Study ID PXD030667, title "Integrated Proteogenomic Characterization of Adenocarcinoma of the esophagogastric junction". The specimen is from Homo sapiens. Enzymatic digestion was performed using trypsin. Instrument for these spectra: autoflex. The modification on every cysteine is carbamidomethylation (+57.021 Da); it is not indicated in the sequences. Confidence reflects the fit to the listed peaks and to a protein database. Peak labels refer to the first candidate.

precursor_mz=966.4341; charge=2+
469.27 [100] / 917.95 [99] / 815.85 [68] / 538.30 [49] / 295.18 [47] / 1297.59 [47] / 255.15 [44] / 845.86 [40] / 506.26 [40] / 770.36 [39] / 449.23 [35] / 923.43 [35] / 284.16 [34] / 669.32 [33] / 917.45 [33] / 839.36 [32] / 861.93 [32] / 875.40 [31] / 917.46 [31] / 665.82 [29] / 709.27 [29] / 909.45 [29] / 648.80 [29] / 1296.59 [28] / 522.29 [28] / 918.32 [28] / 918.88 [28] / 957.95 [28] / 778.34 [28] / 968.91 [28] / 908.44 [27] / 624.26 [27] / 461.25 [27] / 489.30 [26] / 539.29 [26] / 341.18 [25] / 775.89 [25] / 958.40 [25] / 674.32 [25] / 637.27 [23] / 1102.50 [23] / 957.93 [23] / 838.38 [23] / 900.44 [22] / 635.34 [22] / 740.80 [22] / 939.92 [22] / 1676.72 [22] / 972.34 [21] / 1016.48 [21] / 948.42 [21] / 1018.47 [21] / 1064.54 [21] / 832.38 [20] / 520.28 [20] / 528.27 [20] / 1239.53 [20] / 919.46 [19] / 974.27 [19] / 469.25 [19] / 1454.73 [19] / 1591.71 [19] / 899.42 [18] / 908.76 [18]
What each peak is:
449.23	y4
506.26	y5 +G
669.32	y6 +Y
770.36	y7 +T
1102.50	y11
1296.59	y13 +PP
648.80	y13^2+
1591.71	y15 +KS[Phospho]
284.16	b3 +SPV
341.18	b4 +G
469.27	b5 +K
1018.47	b10
775.89	y16-H3PO4^2+
815.85	y16-H2O^2+
538.30	b6-H3PO4
635.34	b7-H3PO4
899.42	b9-H2O
1064.54	b12-H3PO4
917.46	p-H3PO4^2+
957.93	p-NH3^2+
Proposed peptides:
#1 SPVGKS[Phospho]PPSTGSTYGSSQK (confidence 98%)
Elemental formula: C78H127N22O33P
Calculated mass: 1930.8674 Da
Bonds covered: 10 of 18
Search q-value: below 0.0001
Source protein: Thyroid hormone receptor-associated protein 3 (THRAP3, Q9Y2W1)
Protein positions: 315-333
Protein's organism: Homo sapiens